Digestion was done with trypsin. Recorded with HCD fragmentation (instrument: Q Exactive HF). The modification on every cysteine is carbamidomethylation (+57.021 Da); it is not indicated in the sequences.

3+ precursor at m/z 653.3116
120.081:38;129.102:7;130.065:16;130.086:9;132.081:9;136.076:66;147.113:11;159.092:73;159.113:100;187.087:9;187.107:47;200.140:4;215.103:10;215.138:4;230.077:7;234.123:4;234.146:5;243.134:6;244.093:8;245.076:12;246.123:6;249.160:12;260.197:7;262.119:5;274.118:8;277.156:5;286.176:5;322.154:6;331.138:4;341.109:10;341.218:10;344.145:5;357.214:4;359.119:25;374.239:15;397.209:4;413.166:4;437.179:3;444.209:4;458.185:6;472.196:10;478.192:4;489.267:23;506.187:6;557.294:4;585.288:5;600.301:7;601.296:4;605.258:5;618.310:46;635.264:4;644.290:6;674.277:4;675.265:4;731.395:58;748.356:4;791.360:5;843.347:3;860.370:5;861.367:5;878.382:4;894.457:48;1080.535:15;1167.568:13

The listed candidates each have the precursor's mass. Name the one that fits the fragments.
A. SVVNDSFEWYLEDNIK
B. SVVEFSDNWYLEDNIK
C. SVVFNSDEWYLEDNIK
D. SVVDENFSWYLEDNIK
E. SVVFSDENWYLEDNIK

It is D, SVVDENFSWYLEDNIK. In terms of matched b and y ions, the counts are 11 for A, 11 for B, 11 for C, 14 for D and 11 for E.

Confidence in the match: very high
Fragment ions:
* 159.113 = a2
* 159.092 = W immonium
* 136.076 = Y immonium
* 731.395 = y6
* 894.457 = y7
* 187.107 = b2
* 618.310 = y5
* 120.081 = F immonium
* 359.119 = internal DEN
* 489.267 = y4
* 1080.535 = y8
* 374.239 = y3
* 1167.568 = y9
* 245.076 = internal DE
* 249.160 = internal YL-CO
* 147.113 = y1
* 215.103 = internal VD
* 341.109 = internal DEN-H2O
* 130.086 = y1-NH3
* 244.093 = internal EN
* 274.118 = internal SW
* 600.301 = y5-H2O
* 129.102 = y1-H2O
* 230.077 = internal DN
* 260.197 = y2
* 458.185 = internal VDEN
* 506.187 = internal DENF
* 243.134 = internal LE
* 246.123 = internal SW-CO
* 644.290 = b6
* 344.145 = internal VDE
* 791.360 = b7
* 262.119 = internal NF
* 277.156 = internal YL
* 861.367 = b8-NH3
* 286.176 = b3
* 357.214 = y3-NH3
* 234.123 = internal NF-CO
* 478.192 = internal ENFS
* 878.382 = b8
* 215.138 = internal LE-CO
* 437.179 = internal SWY